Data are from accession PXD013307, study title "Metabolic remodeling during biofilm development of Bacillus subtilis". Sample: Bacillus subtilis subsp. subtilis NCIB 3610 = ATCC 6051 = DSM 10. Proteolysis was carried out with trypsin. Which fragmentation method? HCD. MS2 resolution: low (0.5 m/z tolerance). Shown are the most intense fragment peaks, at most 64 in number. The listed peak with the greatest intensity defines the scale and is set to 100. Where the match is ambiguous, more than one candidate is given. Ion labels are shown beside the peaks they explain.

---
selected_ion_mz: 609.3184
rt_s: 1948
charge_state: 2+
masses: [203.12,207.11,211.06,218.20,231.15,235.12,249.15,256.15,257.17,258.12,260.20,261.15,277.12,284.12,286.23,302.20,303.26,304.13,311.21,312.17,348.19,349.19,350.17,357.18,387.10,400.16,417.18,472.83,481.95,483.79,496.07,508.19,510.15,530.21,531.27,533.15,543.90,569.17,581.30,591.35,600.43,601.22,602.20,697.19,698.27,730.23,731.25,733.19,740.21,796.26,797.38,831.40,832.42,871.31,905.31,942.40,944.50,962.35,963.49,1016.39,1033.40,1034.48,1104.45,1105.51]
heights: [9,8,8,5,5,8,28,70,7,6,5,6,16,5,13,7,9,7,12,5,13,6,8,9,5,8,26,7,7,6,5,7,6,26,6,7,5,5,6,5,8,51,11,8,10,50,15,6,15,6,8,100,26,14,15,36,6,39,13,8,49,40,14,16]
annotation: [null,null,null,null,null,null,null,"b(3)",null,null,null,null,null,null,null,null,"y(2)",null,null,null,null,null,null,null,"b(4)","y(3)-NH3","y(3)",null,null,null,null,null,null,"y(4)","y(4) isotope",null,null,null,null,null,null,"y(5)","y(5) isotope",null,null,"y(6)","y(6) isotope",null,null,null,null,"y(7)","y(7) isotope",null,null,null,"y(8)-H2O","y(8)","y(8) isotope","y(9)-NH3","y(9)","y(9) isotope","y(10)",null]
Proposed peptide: LAAMTEALNQR, secure
Share of listed intensity explained: 58%
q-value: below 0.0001
From protein: 1-acyl-sn-glycerol-3-phosphate acyltransferase (plsC, O07584)
Species: Bacillus subtilis
Neutral mass: 1216.622 Da
Stretches of unproven order: Q10-R11